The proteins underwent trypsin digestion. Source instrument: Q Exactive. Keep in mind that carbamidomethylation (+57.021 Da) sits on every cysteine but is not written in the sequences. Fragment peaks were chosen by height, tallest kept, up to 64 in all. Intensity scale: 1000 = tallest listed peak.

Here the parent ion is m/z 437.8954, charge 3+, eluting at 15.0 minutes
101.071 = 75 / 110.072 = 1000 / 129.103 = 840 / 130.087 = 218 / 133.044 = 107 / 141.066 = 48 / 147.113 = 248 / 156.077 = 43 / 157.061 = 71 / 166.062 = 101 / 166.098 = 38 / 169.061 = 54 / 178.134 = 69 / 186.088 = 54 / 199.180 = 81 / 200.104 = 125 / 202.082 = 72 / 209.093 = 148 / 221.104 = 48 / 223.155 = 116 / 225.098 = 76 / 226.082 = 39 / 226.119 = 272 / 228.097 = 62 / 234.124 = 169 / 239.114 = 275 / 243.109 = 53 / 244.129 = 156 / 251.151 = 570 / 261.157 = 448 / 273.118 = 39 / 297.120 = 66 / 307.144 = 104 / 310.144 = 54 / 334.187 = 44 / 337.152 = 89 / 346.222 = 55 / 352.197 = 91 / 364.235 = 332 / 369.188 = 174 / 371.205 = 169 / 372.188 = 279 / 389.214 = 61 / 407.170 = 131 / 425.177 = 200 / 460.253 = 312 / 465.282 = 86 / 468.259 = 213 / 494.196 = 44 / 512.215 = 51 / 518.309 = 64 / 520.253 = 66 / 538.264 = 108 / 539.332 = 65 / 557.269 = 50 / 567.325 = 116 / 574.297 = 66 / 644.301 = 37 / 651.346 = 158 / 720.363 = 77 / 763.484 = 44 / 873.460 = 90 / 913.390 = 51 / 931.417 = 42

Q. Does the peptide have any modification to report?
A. Modifications to report: none.

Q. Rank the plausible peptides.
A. ILHTADSNAQNK
Confidence in the match: probable
Not ruled out: IHLTADSNAQNK - outside chance

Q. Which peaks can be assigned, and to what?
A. 101.071 Q immonium | 110.072 H immonium | 129.103 y1-H2O | 130.087 y1-NH3 | 147.113 y1 | 186.088 int NA | 199.180 a2 | 200.104 int AQ | 202.082 int SN | 221.104 int HT-H2O | 223.155 int LH-CO | 239.114 int HT | 243.109 int QN | 244.129 y2-NH3 | 251.151 int LH | 261.157 y2 | 273.118 int SNA | 334.187 int LHT-H2O | 346.222 b3-H2O | 352.197 int LHT | 364.235 b3 | 371.205 y3-H2O | 372.188 y3-NH3 | 389.214 y3 | 425.177 int HTAD | 460.253 y4 | 465.282 b4 | 518.309 b5-H2O | 557.269 y5-NH3 | 574.297 y5 | 644.301 y6-NH3 | 651.346 b6 | 720.363 b7-H2O | 931.417 y9-NH3

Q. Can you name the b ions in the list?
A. b3, b4 and b6.